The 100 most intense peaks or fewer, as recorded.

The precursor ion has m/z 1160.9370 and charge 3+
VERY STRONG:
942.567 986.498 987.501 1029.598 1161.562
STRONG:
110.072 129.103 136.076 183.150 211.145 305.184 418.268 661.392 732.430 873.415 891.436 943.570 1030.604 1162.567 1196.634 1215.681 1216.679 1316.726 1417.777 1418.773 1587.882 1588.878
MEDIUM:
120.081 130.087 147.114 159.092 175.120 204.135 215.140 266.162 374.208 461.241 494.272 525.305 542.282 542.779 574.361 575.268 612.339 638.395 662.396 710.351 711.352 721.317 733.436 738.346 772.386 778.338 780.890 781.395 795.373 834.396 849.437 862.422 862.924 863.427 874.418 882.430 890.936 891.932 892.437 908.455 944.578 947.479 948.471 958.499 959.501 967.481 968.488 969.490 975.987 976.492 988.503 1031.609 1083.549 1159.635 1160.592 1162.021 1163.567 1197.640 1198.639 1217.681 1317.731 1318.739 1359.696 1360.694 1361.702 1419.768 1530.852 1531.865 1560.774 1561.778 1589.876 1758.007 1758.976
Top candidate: HKVESEYLPLYSNYGIGLTTWSPLASGVLTGK (0.99)
PTMs: none
Molecular formula: C161H246N38O48
Intensity explained: 84%
Peak identities: imm(H) at 110.072, y(1)-18 at 129.103, y(1)-17 at 130.087, imm(Y) at 136.076, y(1) at 147.114, imm(W) at 159.092, int(LP-28) at 183.150, y(2) at 204.135, int(LP) at 211.145, int(LT) at 215.140, b(2) at 266.162, y(3) at 305.184, int(YLP) at 374.208, y(4) at 418.268, int(PLYS) at 461.241, b(4) at 494.272, int(PLASGV) at 525.305, b(9)^2 at 542.282, b(9)^2 13C at 542.779, y(6) at 574.361, y(7) at 661.392, y(7) 13C at 662.396, b(6) at 710.351, b(6) 13C at 711.352, y(8) at 732.430, y(8) 13C at 733.436, int(PLYSNY) at 738.346, b(13)-17^2 at 772.386, b(13)^2 at 780.890, b(13)^2 13C at 781.395, b(14)^2 at 862.422, b(14)^2 13C at 862.924, b(14)^2 13C2 at 863.427, b(7) at 873.415, b(7) 13C at 874.418, b(15)-17^2 at 882.430, b(15)^2 at 890.936, b(15)^2 13C at 891.436, b(15)^2 13C2 at 891.932, b(15)^2 13C3 at 892.437, y(10) at 942.567, y(10) 13C at 943.570, y(10) 13C2 at 944.578, b(16)^2 at 947.479, a(8) at 958.499, a(8) 13C at 959.501, b(17)-17^2 at 967.481, b(8)-18 at 968.488, b(8)-18 13C at 969.490, b(17)^2 at 975.987, b(17)^2 13C at 976.492, b(8) at 986.498, b(8) 13C at 987.501, b(8) 13C2 at 988.503, y(11) at 1029.598, y(11) 13C at 1030.604, y(11) 13C2 at 1031.609, b(9) at 1083.549, b(10) at 1196.634, b(10) 13C at 1197.640, b(10) 13C2 at 1198.639, y(12) at 1215.681, y(12) 13C at 1216.679, y(12) 13C2 at 1217.681, y(13) at 1316.726, y(13) 13C at 1317.731, y(13) 13C2 at 1318.739, b(11) at 1359.696, b(11) 13C at 1360.694, b(11) 13C2 at 1361.702, y(14) at 1417.777, y(14) 13C at 1418.773, y(14) 13C2 at 1419.768, y(15) at 1530.852, y(15) 13C at 1531.865, b(13) at 1560.774, b(13) 13C at 1561.778, y(16) at 1587.882, y(16) 13C at 1588.878, y(16) 13C2 at 1589.876

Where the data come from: The proteins had been digested by trypsin. Fragmented using HCD.